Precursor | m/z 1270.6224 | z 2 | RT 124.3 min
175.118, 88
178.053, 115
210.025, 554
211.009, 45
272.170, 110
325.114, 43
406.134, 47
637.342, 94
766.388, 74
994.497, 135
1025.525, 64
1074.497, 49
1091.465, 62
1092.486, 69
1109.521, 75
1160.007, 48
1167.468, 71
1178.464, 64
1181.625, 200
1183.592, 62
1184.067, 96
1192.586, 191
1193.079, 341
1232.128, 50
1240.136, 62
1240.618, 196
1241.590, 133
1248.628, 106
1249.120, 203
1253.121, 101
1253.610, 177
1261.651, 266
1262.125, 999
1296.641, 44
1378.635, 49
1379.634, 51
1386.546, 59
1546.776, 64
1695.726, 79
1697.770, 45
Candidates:
  AQYEALVETNRRDVEEWYIR, 90%
Theoretical neutral mass: 2539.2455 Da | Cleavages seen: 5 of 19 | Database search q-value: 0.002 | Measured neutral mass: 2539.230 Da
Identified fragments: 175.118 (y1) | 637.342 (y4) | 766.388 (y5) | 994.497 (y7) | 1092.486 (y8-NH3) | 1109.521 (y8) | 1262.125 (precursor-NH3^2) | 1546.776 (b13)

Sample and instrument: Species in the dataset: Homo sapiens and Mus musculus. Digestion enzyme: trypsin. Recorded on Q Exactive.